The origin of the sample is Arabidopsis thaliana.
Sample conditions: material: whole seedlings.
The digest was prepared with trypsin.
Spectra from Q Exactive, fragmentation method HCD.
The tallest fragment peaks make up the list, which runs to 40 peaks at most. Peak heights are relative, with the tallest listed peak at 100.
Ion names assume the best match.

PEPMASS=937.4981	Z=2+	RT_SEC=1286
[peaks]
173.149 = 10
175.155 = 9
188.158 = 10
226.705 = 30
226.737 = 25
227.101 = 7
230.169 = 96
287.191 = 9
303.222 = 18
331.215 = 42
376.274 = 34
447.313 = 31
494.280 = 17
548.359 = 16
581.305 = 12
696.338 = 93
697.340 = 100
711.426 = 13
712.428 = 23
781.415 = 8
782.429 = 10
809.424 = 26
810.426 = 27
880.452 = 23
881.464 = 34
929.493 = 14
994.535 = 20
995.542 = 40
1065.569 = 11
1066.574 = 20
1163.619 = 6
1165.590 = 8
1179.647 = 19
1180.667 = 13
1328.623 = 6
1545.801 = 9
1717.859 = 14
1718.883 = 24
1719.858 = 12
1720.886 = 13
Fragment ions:
376.274: y1+ +K[TMT6plex]
447.313: y2+ +A
548.359: y3+ +T
711.426: y4+ +Y
994.535: y7+ +GPE
1065.569: y8+ +A
331.215: b1+ +[TMT6plex]-T
494.280: b2+ +Y
581.305: b3+ +S
696.338: b4+ +D
809.424: b5+ +L
880.452: b6+ +A
303.222: a1+
230.169: tag ion
810.426: b5+ isotope
Peptide candidates:
1) [TMT6plex]-TYSDLAGPEYTAK[TMT6plex] (near certain, 99%)
PTMs: a TMT 6/10/11-plex tag on the N-terminus and a TMT 6/10/11-plex tag on K13 | Chemical formula: C79[13C]8H134N16[15N]2O27 | Calculated monoisotopic mass: 1872.9875 Da | Error: -3.1 ppm | Intensity explained: 50% | Bond coverage: 10 of 12 | Source protein: Mitochondrial phosphate carrier protein 3, mitochondrial (MPT3, Q9FMU6) | Protein positions: 160-172 | Neutral mass: 1872.982 Da